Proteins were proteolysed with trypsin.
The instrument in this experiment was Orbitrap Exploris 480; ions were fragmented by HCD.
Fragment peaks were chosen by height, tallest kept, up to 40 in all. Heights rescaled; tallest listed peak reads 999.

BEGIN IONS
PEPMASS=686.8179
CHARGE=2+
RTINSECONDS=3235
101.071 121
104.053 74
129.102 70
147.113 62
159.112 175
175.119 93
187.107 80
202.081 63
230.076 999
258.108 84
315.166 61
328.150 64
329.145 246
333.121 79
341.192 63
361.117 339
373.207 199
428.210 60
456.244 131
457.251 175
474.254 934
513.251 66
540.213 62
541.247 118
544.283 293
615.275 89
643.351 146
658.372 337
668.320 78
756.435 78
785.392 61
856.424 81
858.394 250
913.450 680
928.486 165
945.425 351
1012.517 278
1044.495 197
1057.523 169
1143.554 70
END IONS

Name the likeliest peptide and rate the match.
DNMVGAQFHPEK
Estimated confidence: 0.99

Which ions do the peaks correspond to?
Q immonium 101.071
M immonium 104.053
y1-H2O 129.102
y1 147.113
a2 202.081
b2 230.076
a3 333.121
b3 361.117
y3 373.207
y6 785.392
y7 856.424
y8 913.450
y9 1012.517
y10 1143.554
Another precursor seems to contribute: SVQEGDLVSPGQR [z=2] - y1 175.119, b2 187.107, b3 315.166, y4 457.251, y5 544.283, y6 643.351, y7 756.435, y9 928.486, y10 1057.523